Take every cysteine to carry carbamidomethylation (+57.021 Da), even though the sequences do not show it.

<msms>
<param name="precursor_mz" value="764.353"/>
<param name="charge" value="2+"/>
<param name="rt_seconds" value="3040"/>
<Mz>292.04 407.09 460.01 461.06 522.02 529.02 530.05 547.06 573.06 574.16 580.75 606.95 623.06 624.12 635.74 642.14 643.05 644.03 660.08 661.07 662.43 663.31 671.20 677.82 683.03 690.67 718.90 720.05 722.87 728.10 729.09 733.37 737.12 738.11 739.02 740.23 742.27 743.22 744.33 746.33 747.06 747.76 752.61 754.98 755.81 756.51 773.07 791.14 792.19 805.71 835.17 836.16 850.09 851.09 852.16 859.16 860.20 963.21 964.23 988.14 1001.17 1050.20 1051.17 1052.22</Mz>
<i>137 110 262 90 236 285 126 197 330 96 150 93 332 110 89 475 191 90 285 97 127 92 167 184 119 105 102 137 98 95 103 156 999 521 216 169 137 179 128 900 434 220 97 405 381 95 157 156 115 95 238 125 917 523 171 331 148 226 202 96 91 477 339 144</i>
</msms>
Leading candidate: EGYQSLLNTDMEK (0.99)
Mods: none | Monoisotopic mass: 1526.6923 Da | Share of listed intensity explained: 44% | Backbone bonds with an ion: 8 of 12 | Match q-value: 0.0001
Ion assignments: 407.09 [y3 +MEK], 522.02 [y4 +D], 623.06 [y5 +T], 737.12 [y6 +N], 850.09 [y7 +L], 963.21 [y8 +L], 1050.20 [y9 +S], 671.20 [y11++ +YQ], 791.14 [b7], 720.05 [y6-NH3], 460.01 [b4-H2O], 547.06 [b5-H2O], 660.08 [b6-H2O], 754.98 [precursor-H2O++], 624.12 [y5 iso1], 738.11 [y6 iso1], 851.09 [y7 iso1], 1051.17 [y9 iso1]

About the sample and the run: Proteolytic enzyme: trypsin. The fragmentation method was CID. Fragment m/z values are accurate only to about 0.5.